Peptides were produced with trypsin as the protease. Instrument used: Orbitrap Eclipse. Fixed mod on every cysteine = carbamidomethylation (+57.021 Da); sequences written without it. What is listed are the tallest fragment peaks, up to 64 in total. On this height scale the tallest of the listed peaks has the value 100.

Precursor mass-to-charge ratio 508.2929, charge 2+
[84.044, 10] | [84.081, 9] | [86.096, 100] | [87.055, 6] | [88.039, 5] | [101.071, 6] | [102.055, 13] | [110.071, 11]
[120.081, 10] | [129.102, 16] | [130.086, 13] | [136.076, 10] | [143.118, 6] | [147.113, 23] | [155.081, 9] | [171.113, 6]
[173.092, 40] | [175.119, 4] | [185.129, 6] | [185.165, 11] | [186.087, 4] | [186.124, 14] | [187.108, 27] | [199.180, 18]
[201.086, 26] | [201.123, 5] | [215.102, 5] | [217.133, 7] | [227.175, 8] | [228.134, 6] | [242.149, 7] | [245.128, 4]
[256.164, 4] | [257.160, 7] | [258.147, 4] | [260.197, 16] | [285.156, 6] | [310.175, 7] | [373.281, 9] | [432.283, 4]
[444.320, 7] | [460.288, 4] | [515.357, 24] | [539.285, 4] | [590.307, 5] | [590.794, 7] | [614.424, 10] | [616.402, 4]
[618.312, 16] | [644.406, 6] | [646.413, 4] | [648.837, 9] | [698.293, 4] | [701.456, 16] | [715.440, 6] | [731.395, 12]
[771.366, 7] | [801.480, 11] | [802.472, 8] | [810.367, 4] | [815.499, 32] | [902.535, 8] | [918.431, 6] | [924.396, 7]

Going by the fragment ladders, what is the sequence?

The precursor appears at m/z 508.2929 with charge 2+; its neutral mass is 1014.571 Da.

y series, C-terminal residue first, counted from water plus a proton (19.018):
y1 147.113: +128.095 = K
y2 260.197: +113.084 = L/I
y3 373.281: +113.084 = L/I
y4 444.320: +71.039 = A
y5 515.357: +71.037 = A
y6 614.424: +99.067 = V
y7 701.456: +87.032 = S
y8 815.499: +114.043 = N
Between the last y ion and the whole peptide (MH+): 200.08 = a gap that may be A + E (this step gives no order)

Putting the steps together: (200.08 Da)NSVAALLK. This is not a full sequence. L = Leu or Ile.

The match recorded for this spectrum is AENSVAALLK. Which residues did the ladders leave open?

- AE: calculated 200.080, observed 200.08
Whole peptide: calculated 1014.571 Da, measured 1014.571.

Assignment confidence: 99%
Peak assignments: 84.044 is Imm-E-H2O; 84.081 is Imm-K-NH3; 86.096 is Imm-L/I; 87.055 is Imm-N; 102.055 is Imm-E; 129.102 is y1-H2O; 130.086 is y1-NH3; 143.118 is internal-VA-CO; 147.113 is y1; 171.113 is internal-VA; 173.092 is a2; 185.129 is internal-AL; 187.108 is internal-SV; 199.180 is internal-LL-CO; 201.086 is b2; 227.175 is internal-LL; 242.149 is internal-VAA; 256.164 is internal-AAL; 258.147 is internal-SVA; 260.197 is y2; 373.281 is y3; 444.320 is y4; 515.357 is y5; 614.424 is y6; 701.456 is y7; 815.499 is y8